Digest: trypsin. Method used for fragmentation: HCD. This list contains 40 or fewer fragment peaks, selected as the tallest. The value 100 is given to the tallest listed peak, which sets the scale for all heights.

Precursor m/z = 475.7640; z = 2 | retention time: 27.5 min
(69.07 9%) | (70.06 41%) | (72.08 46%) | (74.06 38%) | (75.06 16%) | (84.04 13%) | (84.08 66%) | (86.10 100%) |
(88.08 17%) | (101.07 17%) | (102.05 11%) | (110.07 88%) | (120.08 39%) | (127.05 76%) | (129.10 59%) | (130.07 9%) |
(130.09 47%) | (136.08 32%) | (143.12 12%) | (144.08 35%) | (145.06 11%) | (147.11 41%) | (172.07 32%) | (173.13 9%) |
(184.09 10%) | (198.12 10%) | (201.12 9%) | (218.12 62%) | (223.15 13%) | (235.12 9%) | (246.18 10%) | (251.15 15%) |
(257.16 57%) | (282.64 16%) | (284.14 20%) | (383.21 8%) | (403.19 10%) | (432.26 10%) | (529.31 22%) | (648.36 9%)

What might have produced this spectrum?
[Carbamidomethyl]-NIHPWVK
Chance of being right: 0.85
Not ruled out: anything else, probability 0.15

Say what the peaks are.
[(70.06, "Imm-P"), (72.08, "Imm-V"), (84.08, "Imm-K-NH3"), (86.10, "Imm-L/I"), (110.07, "Imm-H"), (129.10, "y1-H2O"), (130.09, "y1-NH3"), (144.08, "a1"), (147.11, "y1"), (172.07, "b1"), (223.15, "IH-CO internal"), (235.12, "HP internal"), (246.18, "y2"), (251.15, "IH internal"), (257.16, "a2"), (284.14, "PW internal"), (383.21, "PWV internal"), (432.26, "y3"), (529.31, "y4")]

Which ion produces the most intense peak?
The ion observed at m/z 86.10 is Imm-L/I. It represents the immonium ion of leucine or isoleucine.

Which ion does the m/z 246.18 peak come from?
The m/z 246.18 peak is y2, meaning the last 2 residues (VK), charge 1+.

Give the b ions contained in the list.
b1.

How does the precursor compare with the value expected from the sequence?
The error is +0.1 ppm relative to the theoretical m/z of 475.7640.